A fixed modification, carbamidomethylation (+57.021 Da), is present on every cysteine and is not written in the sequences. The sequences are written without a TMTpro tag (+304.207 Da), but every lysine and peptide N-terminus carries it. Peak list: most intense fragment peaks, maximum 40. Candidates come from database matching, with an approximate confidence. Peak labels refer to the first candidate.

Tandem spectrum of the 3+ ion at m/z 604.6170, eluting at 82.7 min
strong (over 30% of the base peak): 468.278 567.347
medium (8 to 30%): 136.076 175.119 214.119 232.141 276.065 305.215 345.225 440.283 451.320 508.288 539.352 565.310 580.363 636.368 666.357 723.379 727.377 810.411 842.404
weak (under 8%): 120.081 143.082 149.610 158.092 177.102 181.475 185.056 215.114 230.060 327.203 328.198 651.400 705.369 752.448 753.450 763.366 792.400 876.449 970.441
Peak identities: 175.119 is y1 +R; 232.141 is y2 +G; 345.225 is y3 +L; 508.288 is y4 +Y; 565.310 is y5 +G; 666.357 is y6 +T; 723.379 is y7 +G; 810.411 is y8 +S; 970.441 is y9 +C; 468.278 is b1 +Y; 567.347 is b2 +V; 727.377 is b3 +C; 842.404 is b4 +D; 158.092 is y1-NH3; 215.114 is y2-NH3; 328.198 is y3-NH3; 705.369 is y7-H2O; 792.400 is y8-H2O; 440.283 is a1; 539.352 is a2; 276.065 is int CD; 136.076 is Y immonium; 305.215 is cleaved tag
Leading candidate: YVCDCSGTGYLGR
Chance of being right: 99%
Other contenders: -
Calculated monoisotopic mass: 1810.8303 Da
Precursor mass error: -0.6 ppm
Backbone bonds with an ion: 12 of 12
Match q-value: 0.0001
Order taken from the database: none

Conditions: Organisms in this study: Homo sapiens and Mus musculus. Cleavage enzyme: trypsin. The measurements used Orbitrap Eclipse as the mass spectrometer and HCD for fragmentation.